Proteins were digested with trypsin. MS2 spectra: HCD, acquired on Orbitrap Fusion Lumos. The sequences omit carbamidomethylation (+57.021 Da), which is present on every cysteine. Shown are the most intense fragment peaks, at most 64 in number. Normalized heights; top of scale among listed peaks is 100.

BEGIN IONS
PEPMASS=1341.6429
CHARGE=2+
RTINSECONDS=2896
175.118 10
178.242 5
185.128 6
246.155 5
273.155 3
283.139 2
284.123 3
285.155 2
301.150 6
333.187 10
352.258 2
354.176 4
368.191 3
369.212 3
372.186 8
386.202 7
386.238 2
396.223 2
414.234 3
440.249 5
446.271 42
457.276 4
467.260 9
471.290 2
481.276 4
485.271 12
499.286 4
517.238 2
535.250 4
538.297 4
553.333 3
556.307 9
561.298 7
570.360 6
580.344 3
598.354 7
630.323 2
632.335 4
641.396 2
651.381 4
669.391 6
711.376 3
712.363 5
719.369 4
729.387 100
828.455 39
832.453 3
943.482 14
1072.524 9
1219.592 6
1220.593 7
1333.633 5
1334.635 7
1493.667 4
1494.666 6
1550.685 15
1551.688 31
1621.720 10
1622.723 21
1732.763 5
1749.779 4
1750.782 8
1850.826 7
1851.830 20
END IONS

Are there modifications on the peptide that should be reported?
Negative.

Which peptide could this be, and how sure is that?
LALSGGVAYTQAGCNFEDVPADLSAR
Probability: 99%

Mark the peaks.
175.118 → y1
246.155 → y2
333.187 → y3
446.271 → y4
561.298 → y5
632.335 → y6
729.387 → y7
828.455 → y8
943.482 → y9
1072.524 → y10
1219.592 → y11
1333.633 → y12
1493.667 → y13
1550.685 → y14
1621.720 → y15
1749.779 → y16
1850.826 → y17
185.128 → b2
499.286 → b6
598.354 → b7
669.391 → b8
832.453 → b9
711.376 → y7-H2O
712.363 → y7-NH3
1732.763 → y16-NH3
481.276 → b6-H2O
580.344 → b7-H2O
651.381 → b8-H2O
471.290 → a6
570.360 → a7
641.396 → a8
283.139 → int. TQA-H2O
284.123 → int. PAD
285.155 → int. GGVA
301.150 → int. TQA
1220.593 → y11 M+1
1494.666 → y13 M+1
1750.782 → y16 M+1